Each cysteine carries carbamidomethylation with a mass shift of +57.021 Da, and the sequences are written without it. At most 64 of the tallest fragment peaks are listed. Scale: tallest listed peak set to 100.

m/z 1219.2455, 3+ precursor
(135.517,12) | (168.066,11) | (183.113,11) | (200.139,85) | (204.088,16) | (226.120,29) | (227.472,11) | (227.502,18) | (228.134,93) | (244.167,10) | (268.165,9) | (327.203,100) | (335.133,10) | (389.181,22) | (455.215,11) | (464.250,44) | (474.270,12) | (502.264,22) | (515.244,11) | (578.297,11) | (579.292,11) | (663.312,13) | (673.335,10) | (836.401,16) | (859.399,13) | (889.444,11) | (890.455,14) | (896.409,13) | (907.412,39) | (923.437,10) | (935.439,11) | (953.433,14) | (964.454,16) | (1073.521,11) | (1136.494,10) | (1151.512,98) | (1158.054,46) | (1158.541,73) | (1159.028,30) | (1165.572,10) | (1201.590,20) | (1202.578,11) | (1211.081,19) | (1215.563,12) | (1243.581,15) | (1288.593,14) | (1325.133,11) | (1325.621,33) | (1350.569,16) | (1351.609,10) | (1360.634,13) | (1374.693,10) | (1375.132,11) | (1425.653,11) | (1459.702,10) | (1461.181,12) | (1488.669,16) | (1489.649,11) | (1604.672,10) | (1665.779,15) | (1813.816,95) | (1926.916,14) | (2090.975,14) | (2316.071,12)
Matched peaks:
* 464.250 = y4
* 578.297 = y5
* 896.409 = y8
* 953.433 = y9
* 1151.512 = y11
* 1288.593 = y12
* 1488.669 = y14
* 1813.816 = y17
* 907.412 = y17++
* 1926.916 = y18
* 2316.071 = y21
* 1158.541 = y21++
* 1215.563 = y22++
* 1325.621 = y24++
* 1375.132 = y25++
* 1425.653 = y26++
* 1461.181 = y27++
* 228.134 = b2
* 327.203 = b3
* 474.270 = b4
* 889.444 = b9-H2O
* 200.139 = a2
* 455.215 = int(PLDE)
* 663.312 = int(PLDEAH)
Suggested sequence: NLVFSSSATVYGNPQ(deam)YLPLDEAHPTGGCTNPYGK
Estimated probability: 0.65
Other contenders: NLVFSSSATVYGN(deam)PQYLPLDEAHPTGGCTNPYGK 0.20
The peaks do not settle the modification site.

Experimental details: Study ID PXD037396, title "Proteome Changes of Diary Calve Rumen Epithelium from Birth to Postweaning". Species sampled: Bos taurus. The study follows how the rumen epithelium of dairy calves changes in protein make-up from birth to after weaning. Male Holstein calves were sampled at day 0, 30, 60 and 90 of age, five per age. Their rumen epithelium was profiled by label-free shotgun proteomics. Protease for the digest: trypsin. Mass spectrometer Q Exactive HF, fragmentation HCD.